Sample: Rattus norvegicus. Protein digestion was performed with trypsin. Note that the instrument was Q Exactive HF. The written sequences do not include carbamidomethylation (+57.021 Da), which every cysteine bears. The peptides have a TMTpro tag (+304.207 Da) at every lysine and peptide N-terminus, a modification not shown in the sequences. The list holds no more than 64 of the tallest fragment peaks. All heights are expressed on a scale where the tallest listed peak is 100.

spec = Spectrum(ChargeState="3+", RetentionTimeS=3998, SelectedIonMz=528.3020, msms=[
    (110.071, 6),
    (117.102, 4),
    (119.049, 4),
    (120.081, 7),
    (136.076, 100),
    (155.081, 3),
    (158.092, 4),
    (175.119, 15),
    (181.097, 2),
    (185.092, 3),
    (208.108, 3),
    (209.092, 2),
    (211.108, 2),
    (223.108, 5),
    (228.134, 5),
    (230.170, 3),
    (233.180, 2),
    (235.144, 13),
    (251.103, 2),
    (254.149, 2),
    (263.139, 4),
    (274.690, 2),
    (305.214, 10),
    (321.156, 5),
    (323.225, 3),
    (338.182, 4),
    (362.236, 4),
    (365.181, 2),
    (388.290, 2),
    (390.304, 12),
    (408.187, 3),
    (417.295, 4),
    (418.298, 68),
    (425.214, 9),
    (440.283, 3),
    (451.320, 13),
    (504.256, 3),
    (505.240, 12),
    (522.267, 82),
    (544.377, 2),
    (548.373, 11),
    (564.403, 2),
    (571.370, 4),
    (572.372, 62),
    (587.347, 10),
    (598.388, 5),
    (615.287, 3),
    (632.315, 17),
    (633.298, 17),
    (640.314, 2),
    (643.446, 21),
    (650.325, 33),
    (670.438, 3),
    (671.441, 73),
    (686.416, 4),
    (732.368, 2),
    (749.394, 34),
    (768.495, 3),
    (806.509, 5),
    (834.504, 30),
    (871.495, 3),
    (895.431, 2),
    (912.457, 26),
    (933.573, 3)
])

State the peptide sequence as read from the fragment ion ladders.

Precursor m/z 528.3020 at 3+ works out to 1581.884 Da neutral mass.

The y ladder begins at 19.018 (water plus a proton) and is read from the C-terminus:
y1 175.119: +156.101 = R
y2 338.182: +163.063 = Y
y3 425.214: +87.032 = S
y4 522.267: +97.053 = P
y5 650.325: +128.058 = Q
y6 749.394: +99.069 = V
y7 912.457: +163.063 = Y
What is left from the last y ion to MH+: 670.43 = a stretch of undetermined residues

b series, read from the N-terminus, starting from a proton (1.007):
b1 418.298: +417.291 = L/I with the terminal +304.21
b3 572.372: +154.074 = a gap, perhaps G + P
b4 671.441: +99.069 = V
b5 834.504: +163.063 = Y
b6 933.573: +99.069 = V

So far the sequence reads L[154.074]VYVQPSYR, with masses in place of the unread parts. Each L may be isoleucine.

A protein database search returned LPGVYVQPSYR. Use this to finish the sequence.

The gap of 154.074 is PG, calculated 154.074.
Calculated mass 1581.884 Da; observed 1581.884 Da.

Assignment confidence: firm, 99%
Matched peaks:
immonium Y 136.08
y4 522.27
b4 671.44
b1 418.30
b3 572.37
y6 749.39
y5 650.33
b5 834.50
y7 912.46
a4 643.45
y5-H2O 632.32
y5-NH3 633.30
y1 175.12
internal VY-CO 235.14
y4-NH3 505.24
a1 390.30
whole tag 305.21
y3 425.21
internal VQ 228.13
y2-NH3 321.16
internal SY-CO 223.11
a5 806.51
y1-NH3 158.09
y2 338.18
internal VY 263.14
y3-NH3 408.19
b6 933.57
internal PG 155.08
y4-H2O 504.26
internal PS 185.09
internal PGV 254.15
y6-NH3 732.37
a3 544.38
internal SY 251.10
y7-NH3 895.43